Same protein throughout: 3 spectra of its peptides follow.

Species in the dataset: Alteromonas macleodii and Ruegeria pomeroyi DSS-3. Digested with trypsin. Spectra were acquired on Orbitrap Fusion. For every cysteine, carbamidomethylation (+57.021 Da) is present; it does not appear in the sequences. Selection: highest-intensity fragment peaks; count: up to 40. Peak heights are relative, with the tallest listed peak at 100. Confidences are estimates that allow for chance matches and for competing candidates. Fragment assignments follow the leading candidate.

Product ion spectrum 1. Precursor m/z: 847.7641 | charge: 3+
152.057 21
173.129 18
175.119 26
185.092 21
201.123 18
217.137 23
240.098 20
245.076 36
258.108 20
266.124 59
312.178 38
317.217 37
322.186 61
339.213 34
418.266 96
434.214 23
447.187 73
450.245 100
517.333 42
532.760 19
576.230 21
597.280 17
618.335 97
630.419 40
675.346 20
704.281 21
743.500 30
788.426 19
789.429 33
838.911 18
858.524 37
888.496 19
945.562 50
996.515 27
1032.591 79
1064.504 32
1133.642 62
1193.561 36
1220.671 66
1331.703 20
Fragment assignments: 317.217 [y3]; 418.266 [y4]; 517.333 [y5]; 630.419 [y6]; 743.500 [y7]; 858.524 [y8]; 945.562 [y9]; 1032.591 [y10]; 1133.642 [y11]; 1220.671 [y12]; 322.186 [b3]; 450.245 [b4]; 618.335 [b6]; 1064.504 [b10]; 532.760 [b10++]; 1193.561 [b11]; 597.280 [b11++]; 201.123 [y4-NH3++]; 1331.703 [y13-NH3]; 185.092 [internal PS]; 240.098 [internal EQ-H2O]; 245.076 [internal DE]; 258.108 [internal EQ]; 266.124 [internal HQ]; 434.214 [internal HQPA]; 447.187 [internal PSFD]; 576.230 [internal PSFDE]
Top candidate: AIHQPAPSFDEQSTSSDILVTGIK
Probability: 99%

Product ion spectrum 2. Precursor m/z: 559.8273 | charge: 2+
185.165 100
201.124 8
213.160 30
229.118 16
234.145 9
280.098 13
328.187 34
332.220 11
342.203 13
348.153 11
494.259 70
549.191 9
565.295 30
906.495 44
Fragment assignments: 234.145 [y2]; 494.259 [y4]; 565.295 [y5]; 906.495 [y8]; 213.160 [b2]; 328.187 [b3]; 185.165 [a2]; 201.124 [internal ID-CO]; 229.118 [internal ID]; 342.203 [internal IDL]; 348.153 [internal PYS]
Top candidate: VIDLLAPYSK
Probability: 99%

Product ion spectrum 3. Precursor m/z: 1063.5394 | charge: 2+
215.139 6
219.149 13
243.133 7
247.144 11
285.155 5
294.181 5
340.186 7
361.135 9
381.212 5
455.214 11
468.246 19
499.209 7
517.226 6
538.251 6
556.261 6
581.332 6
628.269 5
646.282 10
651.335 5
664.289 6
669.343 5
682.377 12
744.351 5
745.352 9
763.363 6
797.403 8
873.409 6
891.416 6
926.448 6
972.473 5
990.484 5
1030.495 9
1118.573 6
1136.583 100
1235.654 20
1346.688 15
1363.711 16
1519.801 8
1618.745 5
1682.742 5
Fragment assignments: 294.181 [y2]; 381.212 [y3]; 468.246 [y4]; 581.332 [y5]; 682.377 [y6]; 797.403 [y7]; 926.448 [y8]; 1136.583 [y10]; 1235.654 [y11]; 1363.711 [y12]; 1519.801 [y14]; 247.144 [b2]; 664.289 [b7]; 763.363 [b8]; 891.416 [b9]; 990.484 [b10]; 1118.573 [y10-H2O]; 1346.688 [y12-NH3]; 646.282 [b7-H2O]; 745.352 [b8-H2O]; 873.409 [b9-H2O]; 972.473 [b10-H2O]; 219.149 [a2]; 215.139 [internal TI]; 243.133 [internal LE]; 285.155 [internal GVQ]; 340.186 [internal PLE]; 361.135 [internal TGSD]; 455.214 [internal PLED]; 556.261 [internal PLEDT]; 669.343 [internal PLEDTI]
Top candidate: VFTGSDGVQVPLEDTISSFK
Probability: 99%

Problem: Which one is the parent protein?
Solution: ATP synthase subunit beta (atpD, Q5LNP1, Ruegeria pomeroyi).

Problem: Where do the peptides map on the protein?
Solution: AIHQPAPSFDEQSTSSDILVTGIK (110-133), VIDLLAPYSK (134-143), VFTGSDGVQVPLEDTISSFK (419-438).

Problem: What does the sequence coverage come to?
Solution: 54 of 474 residues; coverage 11%.